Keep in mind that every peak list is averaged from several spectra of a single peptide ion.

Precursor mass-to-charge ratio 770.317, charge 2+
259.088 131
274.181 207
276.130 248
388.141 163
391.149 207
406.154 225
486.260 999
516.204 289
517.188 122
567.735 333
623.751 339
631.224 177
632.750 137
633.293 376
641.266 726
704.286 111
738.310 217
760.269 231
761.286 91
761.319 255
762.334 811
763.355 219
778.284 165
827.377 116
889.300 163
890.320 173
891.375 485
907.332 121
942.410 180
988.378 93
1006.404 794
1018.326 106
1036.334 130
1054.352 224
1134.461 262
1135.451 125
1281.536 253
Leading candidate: EEFQDEEM(+15.99)PDVR 0.99
PTMs: oxidation on M8; Formula: C63H94N16O27S; Matched intensity: 90%
Interpreted peaks:
b(2) 259.09
y(2) 274.18
FQ internal 276.13
b(3)-H2O 388.14
FQD internal 391.15
b(3) 406.15
y(4) 486.26
b(4)-H2O 516.20
b(4)-NH3 517.19
y(9)^2+ 567.74
b(5)-H2O 631.22
y(10)-NH3^2+ 632.75
y(5) 633.29
y(10)^2+ 641.27
precursor-CH4SO^2+ 738.31
b(6)-H2O 760.27
precursor-H2O^2+ 761.32
y(6) 762.33
b(6) 778.28
y(7)-CH4SO 827.38
b(7)-H2O 889.30
y(7) 891.38
b(7) 907.33
y(8)-CH4SO 942.41
y(8)-H2O 988.38
y(8) 1006.40
b(8)-H2O 1036.33
b(8) 1054.35
y(9) 1134.46
y(9) iso1 1135.45
y(10) 1281.54

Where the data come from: The sample was taken from Zea mays. Acquired with CID fragmentation.